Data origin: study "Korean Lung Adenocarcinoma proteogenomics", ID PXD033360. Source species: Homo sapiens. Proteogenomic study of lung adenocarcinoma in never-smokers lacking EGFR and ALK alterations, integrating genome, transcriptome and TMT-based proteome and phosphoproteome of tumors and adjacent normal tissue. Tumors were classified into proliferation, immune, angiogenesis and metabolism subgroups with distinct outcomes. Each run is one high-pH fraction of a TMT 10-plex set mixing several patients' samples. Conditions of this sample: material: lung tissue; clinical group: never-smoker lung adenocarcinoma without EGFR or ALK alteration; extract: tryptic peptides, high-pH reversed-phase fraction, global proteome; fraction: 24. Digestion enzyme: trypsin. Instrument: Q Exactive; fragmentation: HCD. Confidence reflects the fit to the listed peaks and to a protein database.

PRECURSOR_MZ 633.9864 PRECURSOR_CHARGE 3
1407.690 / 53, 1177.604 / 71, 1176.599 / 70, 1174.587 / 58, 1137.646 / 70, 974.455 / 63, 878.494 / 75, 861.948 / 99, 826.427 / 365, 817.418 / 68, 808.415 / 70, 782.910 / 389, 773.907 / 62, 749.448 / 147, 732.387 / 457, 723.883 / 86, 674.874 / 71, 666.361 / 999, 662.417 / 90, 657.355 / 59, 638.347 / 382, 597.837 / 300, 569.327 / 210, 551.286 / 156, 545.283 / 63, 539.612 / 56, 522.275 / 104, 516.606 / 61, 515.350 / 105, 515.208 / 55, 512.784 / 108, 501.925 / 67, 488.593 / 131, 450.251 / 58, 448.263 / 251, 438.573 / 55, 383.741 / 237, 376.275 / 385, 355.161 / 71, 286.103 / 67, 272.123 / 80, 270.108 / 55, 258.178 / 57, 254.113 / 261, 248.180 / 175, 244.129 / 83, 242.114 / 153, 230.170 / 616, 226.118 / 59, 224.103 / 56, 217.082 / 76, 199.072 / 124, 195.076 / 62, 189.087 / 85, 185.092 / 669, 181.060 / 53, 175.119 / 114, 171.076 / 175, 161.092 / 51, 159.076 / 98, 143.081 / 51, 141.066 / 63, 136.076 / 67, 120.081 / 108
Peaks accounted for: 376.275 [y1]; 383.741 [y4++]; 448.263 [y5++]; 512.784 [y6++]; 1137.646 [y7]; 569.327 [y7++]; 597.837 [y8++]; 185.092 [b2]; 272.123 [b3]; 515.350 [y2-NH3]; 258.178 [y2-NH3++]; 662.417 [y3-NH3]; 749.448 [y4-NH3]; 878.494 [y5-NH3]; 254.113 [b3-H2O]; 355.161 [b4-H2O]; 244.129 [a3]; 120.081 [immonium F]; 230.170 [cleaved tag]
Likeliest peptide: [Acetyl]-AASTDM[Oxidation]AGLEESFRK[TMT6plex]
Reliability: probable, 90%
Other candidates: none
Precursor error: +6.7 ppm
Matched intensity: 40%
Backbone bonds with an ion: 8 of 14
Protein match: Tubulin polymerization-promoting protein family member 3 (TPPP3, Q9BW30)
Location: 2-16
Order taken from the database: A1-A2, T4-A7, S12-R14